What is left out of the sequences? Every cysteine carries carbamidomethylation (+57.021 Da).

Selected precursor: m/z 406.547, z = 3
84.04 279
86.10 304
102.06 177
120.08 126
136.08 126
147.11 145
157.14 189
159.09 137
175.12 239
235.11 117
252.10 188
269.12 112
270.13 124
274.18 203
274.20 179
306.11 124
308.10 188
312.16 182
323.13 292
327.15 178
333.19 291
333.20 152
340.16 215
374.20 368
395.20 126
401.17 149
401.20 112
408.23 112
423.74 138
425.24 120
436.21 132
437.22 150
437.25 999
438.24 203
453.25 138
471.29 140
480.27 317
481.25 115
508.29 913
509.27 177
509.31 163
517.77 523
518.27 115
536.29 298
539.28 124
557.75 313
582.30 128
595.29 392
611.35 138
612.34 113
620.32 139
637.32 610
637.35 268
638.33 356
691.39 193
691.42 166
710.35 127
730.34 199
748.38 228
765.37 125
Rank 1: NGPALQEAYVR (prob. 0.99)
Modifications: none | Elemental formula: C53H84N16O17 | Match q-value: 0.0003 | Organism: Homo sapiens | Measured neutral mass: 1216.619 Da | Order not shown by the fragments: N1-P3
Annotated peaks:
437.25	y3
508.29	y4
637.32	y5
374.20	y6-18(2+)
86.10	Imm-L/I
323.13	b4-17
84.04	Imm-E-18
175.12	y1
340.16	b4
274.18	y2
252.10	b3-17
453.25	b5
710.35	b7
136.08	Imm-Y
539.28	int. PALQE
269.12	b3

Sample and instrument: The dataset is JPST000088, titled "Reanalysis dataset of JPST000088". This one is from Homo sapiens. Human dermal fibroblast proteome digested, analysed without prefractionation on a two-meter-long monolithic silica C18 capillary column coupled to a TripleTOF 5600; searched with ProteinPilot, X!Tandem and Comet at 1% FDR. Protein digestion was performed with trypsin. For these measurements the instrument was TripleTOF 5600.